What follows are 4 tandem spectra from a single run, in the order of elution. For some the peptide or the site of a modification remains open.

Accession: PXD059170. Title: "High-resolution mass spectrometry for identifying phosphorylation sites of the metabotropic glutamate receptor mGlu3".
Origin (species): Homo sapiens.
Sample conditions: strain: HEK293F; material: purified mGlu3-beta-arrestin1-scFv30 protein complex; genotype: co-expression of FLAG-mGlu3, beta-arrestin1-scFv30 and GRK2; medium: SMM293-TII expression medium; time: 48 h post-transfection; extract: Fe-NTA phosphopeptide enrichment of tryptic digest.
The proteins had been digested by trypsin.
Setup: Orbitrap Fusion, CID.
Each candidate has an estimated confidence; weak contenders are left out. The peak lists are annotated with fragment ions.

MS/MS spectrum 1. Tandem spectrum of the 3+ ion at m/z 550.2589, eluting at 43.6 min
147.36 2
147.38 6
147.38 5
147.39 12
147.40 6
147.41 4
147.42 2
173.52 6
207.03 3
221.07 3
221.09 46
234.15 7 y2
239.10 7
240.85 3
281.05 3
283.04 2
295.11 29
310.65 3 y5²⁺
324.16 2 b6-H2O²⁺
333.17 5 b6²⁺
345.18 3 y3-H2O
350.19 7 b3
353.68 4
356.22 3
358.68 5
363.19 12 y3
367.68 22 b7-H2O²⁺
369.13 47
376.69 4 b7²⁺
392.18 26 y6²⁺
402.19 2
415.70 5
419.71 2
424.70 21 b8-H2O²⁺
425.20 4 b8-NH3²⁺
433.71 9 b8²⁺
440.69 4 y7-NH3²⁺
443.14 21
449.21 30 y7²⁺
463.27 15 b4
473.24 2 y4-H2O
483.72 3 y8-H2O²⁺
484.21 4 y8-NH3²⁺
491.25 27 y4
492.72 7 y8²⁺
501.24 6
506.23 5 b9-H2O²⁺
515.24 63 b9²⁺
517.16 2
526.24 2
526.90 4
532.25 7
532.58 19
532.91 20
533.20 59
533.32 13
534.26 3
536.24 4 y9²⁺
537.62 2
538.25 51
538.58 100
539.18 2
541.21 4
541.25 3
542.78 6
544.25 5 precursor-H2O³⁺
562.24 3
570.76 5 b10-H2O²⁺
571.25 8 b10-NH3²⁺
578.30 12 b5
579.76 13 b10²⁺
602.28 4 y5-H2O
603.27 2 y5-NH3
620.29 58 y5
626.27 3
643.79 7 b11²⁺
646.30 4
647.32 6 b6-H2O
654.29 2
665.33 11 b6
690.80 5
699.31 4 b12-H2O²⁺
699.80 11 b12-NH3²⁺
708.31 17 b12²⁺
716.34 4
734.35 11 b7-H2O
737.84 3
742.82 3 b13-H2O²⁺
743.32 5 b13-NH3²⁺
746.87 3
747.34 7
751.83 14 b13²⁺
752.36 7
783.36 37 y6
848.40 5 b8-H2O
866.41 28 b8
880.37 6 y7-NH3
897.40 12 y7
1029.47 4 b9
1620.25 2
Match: [Formyl]-HLAIDSSNYEQESK
Estimated probability: 25%
Not ruled out: none

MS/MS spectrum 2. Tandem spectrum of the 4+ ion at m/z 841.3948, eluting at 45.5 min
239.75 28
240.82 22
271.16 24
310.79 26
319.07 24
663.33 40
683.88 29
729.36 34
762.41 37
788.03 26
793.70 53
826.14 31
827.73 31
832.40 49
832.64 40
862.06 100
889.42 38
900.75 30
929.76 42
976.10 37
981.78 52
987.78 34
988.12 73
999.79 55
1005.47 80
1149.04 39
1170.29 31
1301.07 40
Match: no confident match

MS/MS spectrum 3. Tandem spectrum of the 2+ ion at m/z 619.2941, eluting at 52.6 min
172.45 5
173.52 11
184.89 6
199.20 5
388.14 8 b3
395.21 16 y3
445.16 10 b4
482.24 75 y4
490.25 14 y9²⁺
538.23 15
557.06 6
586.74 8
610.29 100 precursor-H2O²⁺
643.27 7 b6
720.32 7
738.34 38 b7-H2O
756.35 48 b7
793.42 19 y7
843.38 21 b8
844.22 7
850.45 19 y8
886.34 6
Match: [Formyl]-TEEGPTLSYGR
Estimated probability: 90%
Not ruled out: none
Species: Homo sapiens; Order taken from the database: T1-E2, P5-T6, Y9-R11

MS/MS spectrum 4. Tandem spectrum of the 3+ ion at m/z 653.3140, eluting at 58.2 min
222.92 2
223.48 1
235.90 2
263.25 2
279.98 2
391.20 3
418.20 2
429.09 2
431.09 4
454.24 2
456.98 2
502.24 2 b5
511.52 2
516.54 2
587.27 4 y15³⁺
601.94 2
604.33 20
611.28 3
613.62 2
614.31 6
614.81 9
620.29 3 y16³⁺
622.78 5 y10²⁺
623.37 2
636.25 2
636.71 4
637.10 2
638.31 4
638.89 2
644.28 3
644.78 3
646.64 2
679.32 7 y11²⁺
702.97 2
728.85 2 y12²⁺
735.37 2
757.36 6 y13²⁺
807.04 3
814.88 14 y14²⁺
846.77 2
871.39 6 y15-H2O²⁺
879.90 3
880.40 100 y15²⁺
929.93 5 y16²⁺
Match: VVMDGVISDHECQELQR
Estimated probability: 90%
Not ruled out: none
Species: Homo sapiens; Order taken from the database: S8-R17